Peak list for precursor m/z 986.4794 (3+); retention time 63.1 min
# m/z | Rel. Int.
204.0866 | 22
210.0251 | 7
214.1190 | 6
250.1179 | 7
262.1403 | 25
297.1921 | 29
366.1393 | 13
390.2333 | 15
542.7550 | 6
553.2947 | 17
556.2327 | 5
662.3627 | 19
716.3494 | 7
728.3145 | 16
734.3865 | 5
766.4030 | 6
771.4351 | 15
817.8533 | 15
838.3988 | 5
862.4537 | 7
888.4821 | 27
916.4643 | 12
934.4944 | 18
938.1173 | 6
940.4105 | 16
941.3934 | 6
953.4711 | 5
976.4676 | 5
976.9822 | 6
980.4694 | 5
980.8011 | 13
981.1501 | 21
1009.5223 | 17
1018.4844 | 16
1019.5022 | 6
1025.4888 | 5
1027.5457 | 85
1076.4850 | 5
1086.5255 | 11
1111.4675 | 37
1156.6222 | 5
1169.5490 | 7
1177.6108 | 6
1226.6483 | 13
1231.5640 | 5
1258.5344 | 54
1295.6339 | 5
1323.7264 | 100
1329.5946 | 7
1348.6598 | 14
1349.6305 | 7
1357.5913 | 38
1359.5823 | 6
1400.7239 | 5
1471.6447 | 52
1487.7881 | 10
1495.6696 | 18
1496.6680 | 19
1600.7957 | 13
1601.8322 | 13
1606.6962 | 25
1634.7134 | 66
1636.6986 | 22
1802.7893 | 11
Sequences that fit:
- C[Pyro-carbamidomethyl]PFPSRPDNGFVNYPAKPTLYYKDK, probability 65%
Observed mass: 2956.416 Da
Peak annotations: y2 262.1403, y3 390.2333, y4 553.2947, y5 716.3494, y8 1027.5457, y11 1323.7264, y11++ 662.3627, y17++ 1009.5223, b6 728.3145, b8 940.4105, b10 1111.4675, b10++ 556.2327, b11 1258.5344, b12 1357.5913, b13 1471.6447, b14 1634.7134, b14++ 817.8533, b16 1802.7893, b23++ 1348.6598, a12 1329.5946, a14 1606.6962, prec-H2O+++ 980.4694, prec-NH3+++ 980.8011, internal VN 214.1190, internal PAK 297.1921

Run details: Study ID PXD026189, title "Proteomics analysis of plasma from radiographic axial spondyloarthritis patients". The biological source of the sample is Homo sapiens. enzyme=trypsin. The spectra were recorded on Q Exactive HF.